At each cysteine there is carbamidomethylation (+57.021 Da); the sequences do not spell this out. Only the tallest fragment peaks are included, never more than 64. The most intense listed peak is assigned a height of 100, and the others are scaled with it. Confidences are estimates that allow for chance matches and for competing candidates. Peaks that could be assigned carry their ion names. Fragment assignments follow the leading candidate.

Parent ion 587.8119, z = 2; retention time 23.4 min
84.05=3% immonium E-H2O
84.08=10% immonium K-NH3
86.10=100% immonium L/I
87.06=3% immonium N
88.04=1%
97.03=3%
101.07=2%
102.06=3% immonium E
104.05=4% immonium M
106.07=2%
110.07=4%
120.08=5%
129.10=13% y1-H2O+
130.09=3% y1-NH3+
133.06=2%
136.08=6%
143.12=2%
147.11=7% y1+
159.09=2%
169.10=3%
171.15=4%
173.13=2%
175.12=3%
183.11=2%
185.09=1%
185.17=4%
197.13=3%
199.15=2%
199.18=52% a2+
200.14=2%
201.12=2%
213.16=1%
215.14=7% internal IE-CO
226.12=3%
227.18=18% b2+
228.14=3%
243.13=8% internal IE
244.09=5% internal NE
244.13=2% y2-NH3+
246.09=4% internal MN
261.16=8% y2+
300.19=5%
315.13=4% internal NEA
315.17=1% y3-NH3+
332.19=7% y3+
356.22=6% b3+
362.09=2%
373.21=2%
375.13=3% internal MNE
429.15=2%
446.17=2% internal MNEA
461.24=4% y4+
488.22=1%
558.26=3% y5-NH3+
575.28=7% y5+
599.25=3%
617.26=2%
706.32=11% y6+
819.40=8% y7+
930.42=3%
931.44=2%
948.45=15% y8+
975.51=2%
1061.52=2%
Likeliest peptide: IIEIMNEANK
Confidence: secure, 99%
Modified residues: none
Elemental formula: C50H87N13O17S
Precursor error: +2.5 ppm
Share of listed intensity explained: 78%
Species: Plasmodium falciparum
Residues whose order the peaks leave open: none

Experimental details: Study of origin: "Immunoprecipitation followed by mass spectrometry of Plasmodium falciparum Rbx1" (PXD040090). The origin of the sample is Plasmodium falciparum 3D7. Sample conditions: treatment: Myc-Trap immunoprecipitation; extract: anti-Myc immunoprecipitate eluate. Proteins were subjected to digestion with trypsin. Acquisition: HCD on Q Exactive HF.